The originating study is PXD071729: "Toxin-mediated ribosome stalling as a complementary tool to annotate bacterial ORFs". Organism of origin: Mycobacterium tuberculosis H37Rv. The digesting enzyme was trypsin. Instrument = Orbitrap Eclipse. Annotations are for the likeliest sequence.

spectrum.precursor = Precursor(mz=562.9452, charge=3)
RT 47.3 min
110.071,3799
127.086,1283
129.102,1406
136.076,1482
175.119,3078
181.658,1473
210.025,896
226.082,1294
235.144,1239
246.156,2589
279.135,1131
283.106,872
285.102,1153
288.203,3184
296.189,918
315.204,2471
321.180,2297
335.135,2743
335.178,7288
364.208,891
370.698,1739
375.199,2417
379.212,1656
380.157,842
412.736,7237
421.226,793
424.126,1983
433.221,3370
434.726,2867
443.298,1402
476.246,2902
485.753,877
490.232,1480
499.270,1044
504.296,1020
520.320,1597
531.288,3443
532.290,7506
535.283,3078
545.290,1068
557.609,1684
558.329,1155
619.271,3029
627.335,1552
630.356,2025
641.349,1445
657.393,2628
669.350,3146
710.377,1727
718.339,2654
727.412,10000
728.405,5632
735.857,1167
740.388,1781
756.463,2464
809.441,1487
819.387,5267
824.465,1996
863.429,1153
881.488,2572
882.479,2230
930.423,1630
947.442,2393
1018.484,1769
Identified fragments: {"175.119": "y1+ +R", "246.156": "y2+ +A", "375.199": "y3+ +E", "490.232": "y4+ +D", "619.271": "y5+ +E", "718.339": "y6+ +V", "819.387": "y7+ +T", "947.442": "y8+ +Q", "1018.484": "y9+ +A", "433.221": "b3+ +RFE", "532.290": "b4+ +V", "669.350": "b5+ +H", "335.178": "b5++", "740.388": "b6+ +A", "370.698": "b6++", "434.726": "b7++ +Q", "930.423": "y8-NH3+", "476.246": "b8-H2O++", "504.296": "a4+", "110.071": "imm H"}
Assignment: RFEVHAQTVEDEAR, very strong
Mods: none; Explained intensity: 41%; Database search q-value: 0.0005; Order taken from the database: R1-E3